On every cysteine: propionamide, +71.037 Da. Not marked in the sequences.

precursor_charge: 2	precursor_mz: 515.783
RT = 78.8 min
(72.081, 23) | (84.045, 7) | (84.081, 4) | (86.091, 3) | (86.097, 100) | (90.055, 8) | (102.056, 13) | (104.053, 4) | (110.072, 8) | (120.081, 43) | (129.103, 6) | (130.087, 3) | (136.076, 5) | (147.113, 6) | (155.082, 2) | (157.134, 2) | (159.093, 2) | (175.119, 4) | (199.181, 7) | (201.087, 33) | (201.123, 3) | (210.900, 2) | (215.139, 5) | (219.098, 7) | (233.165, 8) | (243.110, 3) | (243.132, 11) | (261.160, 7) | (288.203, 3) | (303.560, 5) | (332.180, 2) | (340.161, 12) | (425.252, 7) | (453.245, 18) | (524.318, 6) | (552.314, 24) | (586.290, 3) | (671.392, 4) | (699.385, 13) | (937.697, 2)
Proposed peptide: PGGGALVFLEA (99%)
PTMs: none; Calculated monoisotopic mass: 1029.5495 Da; Taxon: Bos taurus; Observed mass: 1029.551 Da; Order taken from the database: P1-G2, G3-A5
Peak identities: 72.081 -> Imm-V, 84.045 -> Imm-E-H2O, 86.097 -> Imm-L/I, 90.055 -> y1, 102.056 -> Imm-E, 120.081 -> Imm-F, 155.082 -> b2, 201.087 -> y2-H2O, 215.139 -> int(LE-CO), 219.098 -> y2, 233.165 -> int(FL-CO), 243.110 -> int(GGGA), 243.132 -> int(LE), 261.160 -> int(FL), 332.180 -> y3, 340.161 -> b5, 425.252 -> a6, 453.245 -> b6, 524.318 -> a7, 552.314 -> b7, 671.392 -> a8, 699.385 -> b8

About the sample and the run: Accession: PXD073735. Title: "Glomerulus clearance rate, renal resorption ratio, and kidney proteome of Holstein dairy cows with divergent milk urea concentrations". The sample was obtained from Bos taurus. The sample: strain: German Holstein; material: kidney cortex and medulla; medium: total mixed ration, 15% crude protein. Proteolysis: trypsin. Run on Q Exactive HF.